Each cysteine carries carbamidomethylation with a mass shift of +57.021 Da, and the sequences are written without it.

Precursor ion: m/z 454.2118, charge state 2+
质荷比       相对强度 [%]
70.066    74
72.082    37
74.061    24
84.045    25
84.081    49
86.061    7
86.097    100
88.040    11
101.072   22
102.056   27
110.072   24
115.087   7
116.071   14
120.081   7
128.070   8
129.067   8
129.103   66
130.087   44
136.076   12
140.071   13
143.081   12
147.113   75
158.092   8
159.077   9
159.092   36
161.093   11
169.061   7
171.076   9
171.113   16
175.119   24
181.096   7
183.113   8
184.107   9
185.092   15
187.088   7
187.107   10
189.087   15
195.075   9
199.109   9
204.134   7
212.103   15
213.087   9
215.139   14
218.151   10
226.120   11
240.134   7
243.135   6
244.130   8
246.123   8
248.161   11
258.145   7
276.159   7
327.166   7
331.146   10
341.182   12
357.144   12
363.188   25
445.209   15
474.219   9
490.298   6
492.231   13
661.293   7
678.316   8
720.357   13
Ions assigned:
mz,ion
74.061,immonium T
84.045,immonium E-H2O
84.081,immonium K-NH3
101.072,a1
102.056,immonium E
129.103,y1-H2O
130.087,y1-NH3
147.113,y1
159.092,immonium W
212.103,b2-H2O
213.087,b2-NH3
258.145,y2-H2O
276.159,y2
331.146,y5-NH3++
363.188,y3
445.209,prec-H2O++
474.219,y4-H2O
492.231,y4
661.293,y5-NH3
678.316,y5
Candidate peptides:
* QTWESEK - 99%
Error: +0.8 ppm | Matched intensity: 44% | Backbone bonds with an ion: 5 of 6 | Organism: Caenorhabditis elegans | Precursor neutral mass: 906.409 Da

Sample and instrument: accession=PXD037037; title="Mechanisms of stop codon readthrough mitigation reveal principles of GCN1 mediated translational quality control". The study's record names Caenorhabditis elegans and Homo sapiens. Protein cleavage by trypsin. Fragmentation by HCD; spectra measured on Q Exactive HF.